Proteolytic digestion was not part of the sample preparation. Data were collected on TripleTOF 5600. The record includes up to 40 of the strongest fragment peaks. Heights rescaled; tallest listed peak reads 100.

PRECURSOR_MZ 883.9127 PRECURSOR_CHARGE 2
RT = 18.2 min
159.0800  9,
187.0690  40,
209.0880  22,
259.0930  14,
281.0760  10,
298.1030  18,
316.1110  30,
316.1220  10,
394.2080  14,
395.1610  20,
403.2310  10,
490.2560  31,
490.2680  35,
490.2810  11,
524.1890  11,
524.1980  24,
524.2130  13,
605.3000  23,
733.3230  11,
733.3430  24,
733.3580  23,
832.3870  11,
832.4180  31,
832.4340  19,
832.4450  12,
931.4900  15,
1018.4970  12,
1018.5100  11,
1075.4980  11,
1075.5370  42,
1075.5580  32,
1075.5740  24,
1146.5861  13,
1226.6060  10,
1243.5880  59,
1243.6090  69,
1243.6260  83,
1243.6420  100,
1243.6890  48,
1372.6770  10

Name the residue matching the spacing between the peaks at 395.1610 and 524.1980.
A difference of 129.0370 is observed; it matches glutamate (E), residue mass 129.0426.

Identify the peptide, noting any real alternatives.
[-17.0265]-QPGEEPAGSVVQDSRLD - confident, 99%

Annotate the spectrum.
y3: 403.2310
y4: 490.2560
y5: 605.3000
y6: 733.3430
y7: 832.4180
y8: 931.4900
y9: 1018.5100
y10: 1075.5370
y11: 1146.5861
y12: 1243.6260
y13: 1372.6770
b2: 209.0880
b4: 395.1610
b5: 524.1980
y12-NH3: 1226.6060